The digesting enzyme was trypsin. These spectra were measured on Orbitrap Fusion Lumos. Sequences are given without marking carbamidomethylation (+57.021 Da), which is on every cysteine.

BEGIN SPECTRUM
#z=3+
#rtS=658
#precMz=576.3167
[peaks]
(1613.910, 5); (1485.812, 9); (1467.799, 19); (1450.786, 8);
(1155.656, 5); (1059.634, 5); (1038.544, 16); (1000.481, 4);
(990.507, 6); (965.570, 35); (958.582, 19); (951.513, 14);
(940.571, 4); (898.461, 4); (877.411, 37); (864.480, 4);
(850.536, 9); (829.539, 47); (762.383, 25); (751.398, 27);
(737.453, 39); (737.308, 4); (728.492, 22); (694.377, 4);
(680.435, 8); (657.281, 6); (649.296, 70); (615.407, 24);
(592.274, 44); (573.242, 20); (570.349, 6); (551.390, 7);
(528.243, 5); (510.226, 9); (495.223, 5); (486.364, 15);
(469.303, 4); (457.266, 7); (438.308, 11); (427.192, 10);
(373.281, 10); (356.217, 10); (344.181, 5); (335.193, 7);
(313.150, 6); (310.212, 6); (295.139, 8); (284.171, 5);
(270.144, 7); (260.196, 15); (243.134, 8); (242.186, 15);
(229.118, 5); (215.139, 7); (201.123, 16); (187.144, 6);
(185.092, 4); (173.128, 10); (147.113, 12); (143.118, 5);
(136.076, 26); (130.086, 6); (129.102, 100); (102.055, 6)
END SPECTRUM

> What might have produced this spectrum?
KPLVLEGIDLGPCTSK (confident)

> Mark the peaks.
mz,ion
147.113,y1
335.193,y3
495.223,y4
592.274,y5
649.296,y6
762.383,y7
877.411,y8
990.507,y9
751.398,y14^2
438.308,b4
551.390,b5
680.435,b6
737.453,b7
850.536,b8
965.570,b9
129.102,y1-H2O
130.086,y1-NH3
310.212,int. PLV
102.055,Imm-E